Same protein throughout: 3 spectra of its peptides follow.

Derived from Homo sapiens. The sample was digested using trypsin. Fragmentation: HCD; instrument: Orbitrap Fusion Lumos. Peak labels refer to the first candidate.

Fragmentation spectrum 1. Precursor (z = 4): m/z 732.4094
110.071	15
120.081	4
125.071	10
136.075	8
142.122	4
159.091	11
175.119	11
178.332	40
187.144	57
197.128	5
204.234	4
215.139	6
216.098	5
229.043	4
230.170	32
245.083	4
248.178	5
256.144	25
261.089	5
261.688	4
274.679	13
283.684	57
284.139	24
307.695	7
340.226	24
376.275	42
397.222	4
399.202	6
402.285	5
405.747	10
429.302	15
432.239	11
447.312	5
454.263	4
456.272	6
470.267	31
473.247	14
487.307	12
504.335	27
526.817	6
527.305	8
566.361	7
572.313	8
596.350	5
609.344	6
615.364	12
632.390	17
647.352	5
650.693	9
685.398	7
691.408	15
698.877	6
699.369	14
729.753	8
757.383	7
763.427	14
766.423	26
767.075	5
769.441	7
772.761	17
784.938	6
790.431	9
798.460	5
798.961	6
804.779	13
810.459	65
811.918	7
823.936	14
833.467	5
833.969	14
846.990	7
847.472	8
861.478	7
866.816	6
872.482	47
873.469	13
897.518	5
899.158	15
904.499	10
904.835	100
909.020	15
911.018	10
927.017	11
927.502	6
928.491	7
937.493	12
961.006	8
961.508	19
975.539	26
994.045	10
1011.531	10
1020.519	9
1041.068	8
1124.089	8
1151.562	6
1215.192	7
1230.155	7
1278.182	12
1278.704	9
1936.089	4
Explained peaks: 904.835 (y18+++); 810.459 (y16+++); 187.144 (a2); 872.482 (y17+++); 376.275 (y1); 230.170 (intact tag); 504.335 (y2); 632.390 (y3); 772.761 (y15+++); 909.020 (y11++); 691.408 (y13+++); 763.427 (y4); 487.307 (y2-NH3); 615.364 (y3-NH3); 159.091 (W immonium); 1011.531 (b8); 1020.519 (y6); 729.753 (y14+++); 846.990 (b12++); 1215.192 (y16++); 215.139 (b2); 897.518 (b13++); 197.128 (b2-H2O); 397.222 (int IPW)
Top hit: TIPWLEDRVPQK[+229.1629]TIQEMQQK[+229.1629], 99%

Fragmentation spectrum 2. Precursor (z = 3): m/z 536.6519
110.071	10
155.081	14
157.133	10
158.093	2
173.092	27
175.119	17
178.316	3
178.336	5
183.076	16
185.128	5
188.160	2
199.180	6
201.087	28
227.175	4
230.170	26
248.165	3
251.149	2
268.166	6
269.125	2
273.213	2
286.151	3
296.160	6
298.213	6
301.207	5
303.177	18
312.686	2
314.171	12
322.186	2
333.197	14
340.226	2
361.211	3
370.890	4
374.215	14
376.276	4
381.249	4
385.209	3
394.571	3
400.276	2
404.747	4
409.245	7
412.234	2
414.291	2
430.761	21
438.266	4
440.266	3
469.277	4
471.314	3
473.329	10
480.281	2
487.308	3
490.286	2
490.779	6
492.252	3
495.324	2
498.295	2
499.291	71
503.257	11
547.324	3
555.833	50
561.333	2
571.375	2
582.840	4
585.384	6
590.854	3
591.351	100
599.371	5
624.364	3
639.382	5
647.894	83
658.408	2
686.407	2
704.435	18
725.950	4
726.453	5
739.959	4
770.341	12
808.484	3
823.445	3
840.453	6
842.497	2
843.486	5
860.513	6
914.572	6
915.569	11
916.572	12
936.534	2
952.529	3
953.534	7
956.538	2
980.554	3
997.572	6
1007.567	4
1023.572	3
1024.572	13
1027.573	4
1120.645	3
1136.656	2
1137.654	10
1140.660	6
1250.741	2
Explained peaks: 591.351 (y8++); 647.894 (y9++); 499.291 (y6++); 555.833 (y7++); 201.087 (b2); 173.092 (a2); 230.170 (intact tag); 430.761 (y5++); 704.435 (y10++); 303.177 (y2); 175.119 (y1); 183.076 (b2-H2O); 374.215 (y3); 314.171 (b3); 503.257 (y4); 157.133 (int AI-CO); 110.071 (H immonium); 409.245 (b4-H2O); 997.572 (y6); 298.213 (int AIL); 860.513 (y5); 490.779 (y6-NH3++); 296.160 (b3-H2O); 199.180 (int IL-CO); 639.382 (y9-NH3++); 843.486 (y5-NH3); 185.128 (int AI); 227.175 (int IL); 582.840 (y8-NH3++); 739.959 (y11++); 980.554 (y6-NH3); 624.364 (int HK[+229.1629]E); 487.308 (int K[+229.1629]E); 286.151 (y2-NH3); 547.324 (y7-NH3++); 322.186 (int AIH); 251.149 (int IH); 480.281 (b5-H2O); 490.286 (y6-H2O++); 495.324 (int HK[+229.1629]); 842.497 (y5-H2O); 158.093 (y1-NH3); 686.407 (int K[+229.1629]EAQ); 498.295 (b5)
Top hit: EAILAIHK[+229.1629]EAQR, 99%

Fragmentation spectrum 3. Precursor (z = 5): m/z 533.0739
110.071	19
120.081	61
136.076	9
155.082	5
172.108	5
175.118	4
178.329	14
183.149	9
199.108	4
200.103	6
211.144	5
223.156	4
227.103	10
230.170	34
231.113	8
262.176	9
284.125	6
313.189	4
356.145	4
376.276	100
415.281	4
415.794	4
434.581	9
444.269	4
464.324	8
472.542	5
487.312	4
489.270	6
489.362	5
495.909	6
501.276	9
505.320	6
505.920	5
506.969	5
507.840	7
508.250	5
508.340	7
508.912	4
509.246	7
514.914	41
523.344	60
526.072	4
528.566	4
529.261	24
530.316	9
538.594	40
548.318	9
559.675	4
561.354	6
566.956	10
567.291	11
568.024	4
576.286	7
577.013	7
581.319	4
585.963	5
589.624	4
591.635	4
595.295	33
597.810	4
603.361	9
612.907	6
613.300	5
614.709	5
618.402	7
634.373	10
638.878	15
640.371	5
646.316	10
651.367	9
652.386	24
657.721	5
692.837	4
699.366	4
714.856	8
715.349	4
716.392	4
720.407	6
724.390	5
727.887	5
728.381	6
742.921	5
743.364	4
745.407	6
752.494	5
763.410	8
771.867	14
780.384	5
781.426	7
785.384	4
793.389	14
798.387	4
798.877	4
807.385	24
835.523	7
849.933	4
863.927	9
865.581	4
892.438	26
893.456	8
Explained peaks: 376.276 (y1); 120.081 (F immonium); 523.344 (y2); 514.914 (b12+++); 538.594 (b13+++); 230.170 (intact tag); 595.295 (b15+++); 892.438 (b15++); 807.385 (b13++); 652.386 (y3); 110.071 (H immonium); 771.867 (b12++); 634.373 (y3-H2O); 646.316 (b9++); 227.103 (int PE); 262.176 (y2++); 863.927 (b14++); 781.426 (y4); 576.286 (b14+++); 284.125 (int GPE); 495.909 (b11+++); 155.082 (int GP); 199.108 (int PE-CO); 743.364 (b11++); 798.877 (b13-NH3++); 798.387 (b13-H2O++); 356.145 (int PEE)
Top hit: ASFNHFDK[+229.1629]DHGGALGPEEFK[+229.1629], 99%

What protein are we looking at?
Alpha-actinin-4 (ACTN4, O43707).

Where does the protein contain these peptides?
TIPWLEDRVPQKTIQEMQQK (312-331), EAILAIHKEAQR (585-596), ASFNHFDKDHGGALGPEEFK (772-791).

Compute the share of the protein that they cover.
They cover 6% of the protein, 52 of its 911 residues.